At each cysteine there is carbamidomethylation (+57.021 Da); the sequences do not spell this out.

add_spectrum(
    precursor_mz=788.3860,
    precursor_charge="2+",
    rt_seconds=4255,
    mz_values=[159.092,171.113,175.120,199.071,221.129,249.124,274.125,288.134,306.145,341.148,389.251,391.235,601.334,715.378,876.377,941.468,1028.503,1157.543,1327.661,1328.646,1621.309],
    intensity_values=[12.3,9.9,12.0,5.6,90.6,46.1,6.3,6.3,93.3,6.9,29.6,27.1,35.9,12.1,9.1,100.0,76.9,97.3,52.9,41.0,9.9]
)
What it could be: {"TFGIESPENPDTIR": "99%"}
Mods: none
Calculated monoisotopic mass: 1574.7577 Da
Mass error: -0.1 ppm
Share of listed intensity explained: 86%
Bonds covered: 9 of 13
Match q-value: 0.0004
Measured neutral mass: 1574.757 Da
Residues the ladder does not order: T1-F2, P7-E8, P10-D11, T12-I13
Fragment annotation: internal GI at 171.113; y1 at 175.120; a2 at 221.129; b2 at 249.124; b3-H2O at 288.134; b3 at 306.145; internal PEN at 341.148; y3 at 389.251; y5 at 601.334; y6 at 715.378; y8 at 941.468; y9 at 1028.503; y10 at 1157.543; y12 at 1327.661

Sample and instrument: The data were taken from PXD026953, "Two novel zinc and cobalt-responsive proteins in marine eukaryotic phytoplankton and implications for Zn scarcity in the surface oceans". The sample: organism: Thalassiosira pseudonana; strain: CCMP1335; material: whole cells; treatment: cobalt added (no zinc); time: log phase; medium: EDTA-buffered trace metal seawater medium. The digestion used trypsin. The mass spectrometer was Q Exactive.